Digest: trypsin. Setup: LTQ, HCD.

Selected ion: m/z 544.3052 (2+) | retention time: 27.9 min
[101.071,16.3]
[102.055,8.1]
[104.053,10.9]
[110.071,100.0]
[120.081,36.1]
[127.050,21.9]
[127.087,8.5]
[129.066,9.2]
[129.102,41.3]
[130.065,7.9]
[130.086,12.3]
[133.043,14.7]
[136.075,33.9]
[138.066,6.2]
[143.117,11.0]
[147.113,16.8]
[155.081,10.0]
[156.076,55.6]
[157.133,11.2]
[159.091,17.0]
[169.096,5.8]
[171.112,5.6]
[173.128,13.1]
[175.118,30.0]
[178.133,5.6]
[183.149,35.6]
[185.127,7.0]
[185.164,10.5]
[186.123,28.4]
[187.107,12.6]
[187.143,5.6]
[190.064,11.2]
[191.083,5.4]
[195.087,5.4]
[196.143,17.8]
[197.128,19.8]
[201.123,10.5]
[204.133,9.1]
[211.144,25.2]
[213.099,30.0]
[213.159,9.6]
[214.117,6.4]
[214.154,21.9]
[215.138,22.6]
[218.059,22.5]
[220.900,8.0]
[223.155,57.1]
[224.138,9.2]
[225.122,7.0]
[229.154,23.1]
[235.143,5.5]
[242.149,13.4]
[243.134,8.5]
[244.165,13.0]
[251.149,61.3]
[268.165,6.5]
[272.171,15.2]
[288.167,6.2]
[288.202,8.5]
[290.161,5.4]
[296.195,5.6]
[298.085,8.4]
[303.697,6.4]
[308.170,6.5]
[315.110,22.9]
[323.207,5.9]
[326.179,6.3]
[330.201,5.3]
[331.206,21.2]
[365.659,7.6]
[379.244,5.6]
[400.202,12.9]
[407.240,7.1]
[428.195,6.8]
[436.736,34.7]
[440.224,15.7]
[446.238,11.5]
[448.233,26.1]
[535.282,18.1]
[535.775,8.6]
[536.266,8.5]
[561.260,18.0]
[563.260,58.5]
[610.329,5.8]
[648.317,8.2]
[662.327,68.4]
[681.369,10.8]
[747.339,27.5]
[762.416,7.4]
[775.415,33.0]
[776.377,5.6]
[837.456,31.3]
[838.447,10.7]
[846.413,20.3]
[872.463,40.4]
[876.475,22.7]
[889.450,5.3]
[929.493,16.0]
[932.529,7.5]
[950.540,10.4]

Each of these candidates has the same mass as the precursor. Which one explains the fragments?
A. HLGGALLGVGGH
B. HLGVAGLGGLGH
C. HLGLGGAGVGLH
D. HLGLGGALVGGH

B

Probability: 0.99
Peak identities: 110.071 is imm. H; 138.066 is y1-H2O; 156.076 is y1; 195.087 is y2-H2O; 213.099 is y2; 223.155 is a2; 242.149 is internal AGL; 251.149 is b2; 290.161 is b3-H2O; 308.170 is b3; 326.179 is y3; 379.244 is a4; 407.240 is b4; 440.224 is y5; 610.329 is y7; 681.369 is y8; 837.456 is y10; 932.529 is b11; 950.540 is y11